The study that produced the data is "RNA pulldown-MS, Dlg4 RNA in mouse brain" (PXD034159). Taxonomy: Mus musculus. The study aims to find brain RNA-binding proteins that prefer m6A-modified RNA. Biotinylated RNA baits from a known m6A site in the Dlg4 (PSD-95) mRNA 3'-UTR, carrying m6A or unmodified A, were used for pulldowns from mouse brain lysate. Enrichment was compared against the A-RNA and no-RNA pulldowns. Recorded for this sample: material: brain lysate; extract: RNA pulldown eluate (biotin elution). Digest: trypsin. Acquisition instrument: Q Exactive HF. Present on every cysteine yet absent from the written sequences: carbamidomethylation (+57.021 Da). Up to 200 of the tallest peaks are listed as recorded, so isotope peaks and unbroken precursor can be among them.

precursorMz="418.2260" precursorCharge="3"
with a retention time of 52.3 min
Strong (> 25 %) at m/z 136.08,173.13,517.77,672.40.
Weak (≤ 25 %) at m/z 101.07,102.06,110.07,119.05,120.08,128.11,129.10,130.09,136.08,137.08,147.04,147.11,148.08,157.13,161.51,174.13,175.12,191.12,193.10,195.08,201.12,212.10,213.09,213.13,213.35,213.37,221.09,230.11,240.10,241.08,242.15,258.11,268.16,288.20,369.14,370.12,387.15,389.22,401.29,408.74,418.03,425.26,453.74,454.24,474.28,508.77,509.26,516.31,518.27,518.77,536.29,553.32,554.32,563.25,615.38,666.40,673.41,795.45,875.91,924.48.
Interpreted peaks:
mz,ion
175.12,y1 +R
288.20,y2 +L
425.26,y3 +H
213.13,y3^2
553.32,y4 +Q
666.40,y5 +L
795.45,y6 +E
924.48,y7 +E
201.12,b2 +SI
536.29,y4-NH3
389.22,y6-H2O^2
453.74,y7-H2O^2
517.77,y8-H2O^2
518.27,y8-NH3^2
173.13,a2
230.11,QE-CO internal
240.10,QE-H2O internal
242.15,IQ internal
258.11,QE internal
369.14,QEE-H2O internal
387.15,QEE internal
101.07,imm(Q)
102.06,imm(E)
110.07,imm(H)
174.13,a2 iso1
454.24,y7-H2O^2 iso1
518.77,y8-NH3^2 iso1
554.32,y4 iso1
Match: SIQEELQHLR
Probability: 99%
Modified residues: none
Theoretical neutral mass: 1251.6571 Da
Intensity explained: 53%
Bond coverage: 8 of 9
Organism: Mus musculus